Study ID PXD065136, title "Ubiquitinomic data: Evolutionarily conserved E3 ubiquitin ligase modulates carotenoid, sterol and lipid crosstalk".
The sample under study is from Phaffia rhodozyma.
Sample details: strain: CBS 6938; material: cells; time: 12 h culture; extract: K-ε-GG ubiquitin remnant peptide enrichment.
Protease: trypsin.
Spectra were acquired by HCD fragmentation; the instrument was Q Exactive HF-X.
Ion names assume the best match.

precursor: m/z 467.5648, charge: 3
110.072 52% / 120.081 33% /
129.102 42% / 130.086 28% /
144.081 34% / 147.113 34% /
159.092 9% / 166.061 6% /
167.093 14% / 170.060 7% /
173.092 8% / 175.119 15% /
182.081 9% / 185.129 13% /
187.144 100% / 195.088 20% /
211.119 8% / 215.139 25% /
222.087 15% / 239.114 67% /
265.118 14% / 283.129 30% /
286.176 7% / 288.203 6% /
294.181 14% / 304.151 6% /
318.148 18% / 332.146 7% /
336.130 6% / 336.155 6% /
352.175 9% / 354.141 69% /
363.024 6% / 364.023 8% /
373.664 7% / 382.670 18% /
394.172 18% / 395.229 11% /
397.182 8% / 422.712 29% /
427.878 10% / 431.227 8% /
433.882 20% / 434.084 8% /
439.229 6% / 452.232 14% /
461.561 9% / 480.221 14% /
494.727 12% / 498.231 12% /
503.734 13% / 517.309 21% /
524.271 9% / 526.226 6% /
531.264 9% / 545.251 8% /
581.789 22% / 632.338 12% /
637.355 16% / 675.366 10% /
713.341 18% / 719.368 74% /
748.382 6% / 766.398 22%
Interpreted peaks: 147.113: y1, 294.181: y2, 395.229: y3, 524.271: y4, 637.355: y5, 766.398: y6, 452.232: y7(2+), 531.264: y9(2+), 581.789: y10(2+), 433.882: y11(3+), 239.114: b2, 498.231: b5, 318.148: b6(2+), 382.670: b7(2+), 503.734: b9(2+), 129.102: y1-H2O, 130.086: y1-NH3, 748.382: y6-H2O, 480.221: b5-H2O, 373.664: b7-H2O(2+), 494.727: b9-H2O(2+), 545.251: b10-H2O(2+), 211.119: a2, 461.561: prec-H2O(3+), 397.182: int. HTSA, 110.072: Imm-H, 120.081: Imm-F
What it could be: {"THTSAHEIETFK": "confident, 99%"}
PTMs: none
Molecular formula: C61H93N17O21
Monoisotopic mass: 1399.6732 Da
Precursor error: -0.4 ppm
Matched intensity: 44%
Bond coverage: 10 of 11
Species: Phaffia rhodozyma
Precursor neutral mass: 1399.673 Da